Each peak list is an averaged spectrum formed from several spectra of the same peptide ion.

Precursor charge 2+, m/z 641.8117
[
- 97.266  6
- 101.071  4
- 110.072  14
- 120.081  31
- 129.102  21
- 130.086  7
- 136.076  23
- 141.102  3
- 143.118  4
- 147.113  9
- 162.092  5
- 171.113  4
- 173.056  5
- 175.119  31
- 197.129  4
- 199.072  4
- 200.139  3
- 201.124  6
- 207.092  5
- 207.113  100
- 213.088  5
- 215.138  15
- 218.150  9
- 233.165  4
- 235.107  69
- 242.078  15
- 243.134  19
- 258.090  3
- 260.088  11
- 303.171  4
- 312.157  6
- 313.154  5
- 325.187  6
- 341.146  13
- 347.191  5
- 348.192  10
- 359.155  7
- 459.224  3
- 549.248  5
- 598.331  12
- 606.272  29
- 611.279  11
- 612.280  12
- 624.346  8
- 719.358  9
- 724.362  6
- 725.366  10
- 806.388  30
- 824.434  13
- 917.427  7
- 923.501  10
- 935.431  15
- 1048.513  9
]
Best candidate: SFLESLGSDQ(+0.98)AK [0.99]
Chemical formula: C55H87N13O22
Theoretical neutral mass: 1281.6089 Da
Share of listed intensity explained: 65%
From protein: Chaperone protein HtpG (htpG, P0A6Z3)
Position in protein: 104-115
Protein's organism: Escherichia coli
Residues the ladder does not order: S1-F2, S8-D9
What each peak is: y1 at 147.113; y2 at 218.150; y3 at 347.191; y5 at 549.248; y6 at 606.272; y7 at 719.358; y8 at 806.388; y9 at 935.431; y10 at 1048.513; b2 at 235.107; b3 at 348.192; y1-H2O at 129.102; y1-NH3 at 130.086; y2-H2O at 200.139; y2-NH3 at 201.124; y9-H2O at 917.427; b4-H2O at 459.224; a2 at 207.113; int(LG-CO) at 143.118; int(LG) at 171.113; int(LE-CO) at 215.138; int(GSD-H2O) at 242.078; int(LE) at 243.134; int(GSD) at 260.088; Imm-F at 120.081

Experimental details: Organism(s): Escherichia coli. Spectra were acquired by HCD fragmentation.